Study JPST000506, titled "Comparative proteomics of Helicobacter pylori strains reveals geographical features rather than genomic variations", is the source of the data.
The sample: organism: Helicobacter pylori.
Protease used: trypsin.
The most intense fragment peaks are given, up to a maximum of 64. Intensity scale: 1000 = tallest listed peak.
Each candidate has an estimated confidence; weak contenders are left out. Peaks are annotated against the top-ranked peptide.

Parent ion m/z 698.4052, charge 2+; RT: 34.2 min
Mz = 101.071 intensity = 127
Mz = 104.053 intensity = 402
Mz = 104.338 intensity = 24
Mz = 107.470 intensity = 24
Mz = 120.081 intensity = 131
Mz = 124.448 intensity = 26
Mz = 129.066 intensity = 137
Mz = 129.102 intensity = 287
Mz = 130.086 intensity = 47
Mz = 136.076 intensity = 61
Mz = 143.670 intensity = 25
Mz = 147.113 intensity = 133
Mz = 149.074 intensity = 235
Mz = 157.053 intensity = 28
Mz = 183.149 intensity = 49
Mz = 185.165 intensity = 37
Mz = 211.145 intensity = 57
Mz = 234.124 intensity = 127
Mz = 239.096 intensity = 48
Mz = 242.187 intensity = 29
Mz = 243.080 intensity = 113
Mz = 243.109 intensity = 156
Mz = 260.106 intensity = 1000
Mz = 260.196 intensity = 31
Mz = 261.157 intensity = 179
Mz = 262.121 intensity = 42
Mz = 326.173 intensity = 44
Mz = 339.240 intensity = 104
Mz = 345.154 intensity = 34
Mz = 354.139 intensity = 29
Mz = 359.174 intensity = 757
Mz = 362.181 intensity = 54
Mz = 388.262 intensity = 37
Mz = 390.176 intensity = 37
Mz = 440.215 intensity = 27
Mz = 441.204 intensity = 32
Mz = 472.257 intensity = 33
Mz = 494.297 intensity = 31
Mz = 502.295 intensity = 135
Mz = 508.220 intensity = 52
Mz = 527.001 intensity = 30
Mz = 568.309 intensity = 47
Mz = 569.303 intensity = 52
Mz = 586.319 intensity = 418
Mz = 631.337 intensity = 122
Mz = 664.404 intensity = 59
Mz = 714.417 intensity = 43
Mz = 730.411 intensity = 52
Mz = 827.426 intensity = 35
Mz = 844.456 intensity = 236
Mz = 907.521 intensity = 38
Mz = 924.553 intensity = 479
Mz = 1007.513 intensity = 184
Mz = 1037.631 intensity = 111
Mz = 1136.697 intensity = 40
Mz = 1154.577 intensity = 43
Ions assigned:
147.113,y1 +K
261.157,y2 +N
586.319,y5 +PLD
714.417,y6 +K
924.553,y8 +PL
1037.631,y9 +I
1136.697,y10 +V
260.106,b2 +MQ
359.174,b3 +V
472.257,b4 +I
569.303,b5 +P
129.102,y1-H2O
130.086,y1-NH3
568.309,y5-H2O
907.521,y8-NH3
243.080,b2-NH3
502.295,b9-NH3(2+)
183.149,int. IP-CO
211.145,int. IP
242.187,int. LK
326.173,int. PLD
339.240,int. PLK
440.215,int. PLDN
664.404,int. PLKPLD
101.071,imm Q
104.053,imm M
What it could be:
1. MQVIPLKPLDNK 0.99
Modified residues: none | Chemical formula: C63H110N16O17S | Theoretical neutral mass: 1394.7956 Da | Mass error: +0.2 ppm | Share of listed intensity explained: 69% | Cleavages seen: 8 of 11 | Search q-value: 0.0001